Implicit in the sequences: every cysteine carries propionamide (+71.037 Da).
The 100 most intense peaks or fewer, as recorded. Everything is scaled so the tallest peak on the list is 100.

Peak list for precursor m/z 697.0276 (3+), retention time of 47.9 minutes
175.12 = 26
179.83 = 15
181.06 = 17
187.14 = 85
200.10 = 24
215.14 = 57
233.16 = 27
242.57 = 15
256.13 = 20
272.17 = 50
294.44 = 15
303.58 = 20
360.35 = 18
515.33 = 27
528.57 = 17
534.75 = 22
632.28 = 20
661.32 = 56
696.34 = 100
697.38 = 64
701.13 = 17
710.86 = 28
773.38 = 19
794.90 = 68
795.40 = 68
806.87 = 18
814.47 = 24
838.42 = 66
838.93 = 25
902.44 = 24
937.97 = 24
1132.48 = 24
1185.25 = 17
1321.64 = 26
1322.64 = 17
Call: TLAQSPAVGPVHGEDDLGAVR
Match confidence: 90%
Molecular formula: C89H145N27O31 | Theoretical neutral mass: 2088.0600 Da | Share of listed intensity explained: 55% | Precursor neutral mass: 2088.061 Da | Order taken from the database: T1-L2, P6-A7, G9-V11, H12-D16, L17-V20
Peak annotations: 175.12 y1, 515.33 y5, 534.75 y10(2+), 1321.64 y13, 661.32 y13(2+), 710.86 y14(2+), 794.90 y16(2+), 838.42 y17(2+), 902.44 y18(2+), 937.97 y19(2+), 215.14 b2, 187.14 a2, 200.10 internal AQ, 256.13 internal SPA, 795.40 y16(2+) M+1, 1322.64 y13 M+1

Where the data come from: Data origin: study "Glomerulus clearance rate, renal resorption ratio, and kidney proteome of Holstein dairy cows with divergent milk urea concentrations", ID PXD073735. The sample was taken from Bos taurus. The sample: strain: German Holstein; material: kidney cortex and medulla; medium: total mixed ration, 15% crude protein. For digestion, trypsin was used. The spectra were recorded on Q Exactive HF.